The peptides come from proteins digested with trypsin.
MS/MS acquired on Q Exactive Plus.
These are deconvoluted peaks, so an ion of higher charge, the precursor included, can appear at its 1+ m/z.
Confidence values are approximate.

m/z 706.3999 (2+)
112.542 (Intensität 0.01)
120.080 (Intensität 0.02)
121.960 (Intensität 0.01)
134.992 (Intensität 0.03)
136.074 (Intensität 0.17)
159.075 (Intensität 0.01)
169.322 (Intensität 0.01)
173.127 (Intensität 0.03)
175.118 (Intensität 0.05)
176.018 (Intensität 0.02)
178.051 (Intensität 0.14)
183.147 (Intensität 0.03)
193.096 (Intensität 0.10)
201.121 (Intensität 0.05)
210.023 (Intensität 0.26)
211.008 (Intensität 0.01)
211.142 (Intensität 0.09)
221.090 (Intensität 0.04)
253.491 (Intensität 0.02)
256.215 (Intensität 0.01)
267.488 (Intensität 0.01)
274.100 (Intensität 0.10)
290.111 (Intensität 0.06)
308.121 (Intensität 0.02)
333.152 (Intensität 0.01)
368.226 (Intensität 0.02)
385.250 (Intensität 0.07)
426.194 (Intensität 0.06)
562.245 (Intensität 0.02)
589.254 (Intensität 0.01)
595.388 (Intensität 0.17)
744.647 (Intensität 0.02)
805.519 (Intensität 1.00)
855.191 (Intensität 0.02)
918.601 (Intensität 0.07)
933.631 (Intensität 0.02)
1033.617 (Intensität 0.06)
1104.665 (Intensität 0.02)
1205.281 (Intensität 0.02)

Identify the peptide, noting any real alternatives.
GYSADLPLPLPIR
Confidence: 99%

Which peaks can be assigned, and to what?
805.519 y7, 136.074 Imm-Y, 595.388 y5, 274.100 SAD internal, 193.096 a2, 211.142 LP internal, 918.601 y8, 385.250 y3, 1033.617 y9, 290.111 b3-H2O, 175.118 y1, 221.090 b2, 183.147 LP-CO internal, 368.226 y3-NH3, 308.121 b3, 1104.665 y10, 159.075 SA internal, 589.254 b6-H2O

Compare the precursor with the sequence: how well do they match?
Calculated m/z: 706.4008; error: -1.3 ppm.

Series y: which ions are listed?
y1, y3, y5, y7, y8, y9 and y10.